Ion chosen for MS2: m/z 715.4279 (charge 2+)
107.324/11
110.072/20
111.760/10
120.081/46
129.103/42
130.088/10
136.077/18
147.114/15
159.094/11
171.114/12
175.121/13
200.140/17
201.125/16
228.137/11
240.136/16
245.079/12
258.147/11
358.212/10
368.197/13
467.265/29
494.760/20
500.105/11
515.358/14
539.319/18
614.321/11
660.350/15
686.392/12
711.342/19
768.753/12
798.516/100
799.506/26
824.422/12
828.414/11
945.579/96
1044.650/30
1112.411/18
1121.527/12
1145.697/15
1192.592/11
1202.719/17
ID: GGIGTVFPSVAALIK (high, 99%)
Formula: C67H112N16O18
Monoisotopic mass: 1428.8341 Da
Precursor mass error: +5.0 ppm
Explained intensity: 64%
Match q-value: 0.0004
Precursor neutral mass: 1428.841 Da
Annotated peaks: 120.08 [immonium F]; 129.10 [y1-H2O]; 130.09 [y1-NH3]; 147.11 [y1]; 171.11 [internal-GI]; 200.14 [a3]; 201.13 [internal-TV]; 228.14 [b3]; 240.14 [internal-GTV-H2O]; 258.15 [internal-GTV]; 368.20 [b5-H2O]; 467.27 [b6-H2O]; 515.36 [y5]; 539.32 [internal-PSVAAL]; 798.52 [y8]; 945.58 [y9]; 1044.65 [y10]; 1145.70 [y11]; 1202.72 [y12]

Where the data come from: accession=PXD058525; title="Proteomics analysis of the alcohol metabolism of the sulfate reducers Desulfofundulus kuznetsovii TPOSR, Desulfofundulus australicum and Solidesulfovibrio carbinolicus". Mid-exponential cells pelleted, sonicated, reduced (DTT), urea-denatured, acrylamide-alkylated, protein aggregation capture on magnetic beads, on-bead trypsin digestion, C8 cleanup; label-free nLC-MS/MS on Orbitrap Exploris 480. The sample: material: cells; genotype: wild type; treatment: electron donor: methanol; dose: 20 mM; medium: sulfate basal medium with cobalt and vitamin B12; time: mid-exponential phase. The peptides result from digestion with trypsin. MS2 spectra: HCD, acquired on Orbitrap Exploris 480.